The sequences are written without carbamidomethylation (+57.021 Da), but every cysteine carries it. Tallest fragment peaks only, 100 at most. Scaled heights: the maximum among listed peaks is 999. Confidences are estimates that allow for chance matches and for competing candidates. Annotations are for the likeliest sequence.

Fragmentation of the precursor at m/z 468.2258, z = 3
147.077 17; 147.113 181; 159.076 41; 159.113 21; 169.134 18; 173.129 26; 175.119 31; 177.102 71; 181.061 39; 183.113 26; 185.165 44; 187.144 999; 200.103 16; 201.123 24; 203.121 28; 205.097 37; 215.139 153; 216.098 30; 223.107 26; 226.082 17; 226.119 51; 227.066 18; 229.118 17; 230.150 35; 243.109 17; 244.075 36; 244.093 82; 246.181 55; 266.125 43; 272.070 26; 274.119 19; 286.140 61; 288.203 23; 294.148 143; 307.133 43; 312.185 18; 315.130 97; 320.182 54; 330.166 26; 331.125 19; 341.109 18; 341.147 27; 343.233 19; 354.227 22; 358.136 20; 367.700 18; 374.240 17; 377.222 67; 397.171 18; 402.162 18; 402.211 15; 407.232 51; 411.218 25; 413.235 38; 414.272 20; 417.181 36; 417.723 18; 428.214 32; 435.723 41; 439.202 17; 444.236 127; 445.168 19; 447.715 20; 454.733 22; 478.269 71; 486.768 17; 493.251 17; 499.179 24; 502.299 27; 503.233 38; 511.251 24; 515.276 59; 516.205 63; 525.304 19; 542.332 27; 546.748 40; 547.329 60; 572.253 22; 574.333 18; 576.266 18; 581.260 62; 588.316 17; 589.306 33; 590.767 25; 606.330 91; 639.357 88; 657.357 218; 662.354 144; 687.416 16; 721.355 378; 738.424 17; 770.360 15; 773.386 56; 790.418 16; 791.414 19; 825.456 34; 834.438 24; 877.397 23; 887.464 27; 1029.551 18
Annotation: 147.11 -> y1 | 246.18 -> y2 | 377.22 -> y3 | 547.33 -> y5 | 662.35 -> y6 | 790.42 -> y7 | 887.46 -> y8 | 444.24 -> y8^2+ | 159.08 -> b2 | 402.16 -> b4 | 516.21 -> b5 | 773.39 -> y7-17 | 435.72 -> y8-17^2+ | 499.18 -> b5-17
Leading candidate: ASQDNPQDGIMVK 99%
Cleavages seen: 9 of 12; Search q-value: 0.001; Source protein: Serine-protein kinase ATM (ATM, Q13315); Residues: 1634-1646; Organism: Homo sapiens; Observed mass: 1401.656 Da

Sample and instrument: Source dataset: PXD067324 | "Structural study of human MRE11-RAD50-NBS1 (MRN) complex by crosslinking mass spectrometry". Taxon: Homo sapiens. Protein digestion was performed with trypsin. MS used: Orbitrap Exploris 480. The software merged each recognised isotope cluster into one peak at charge 1.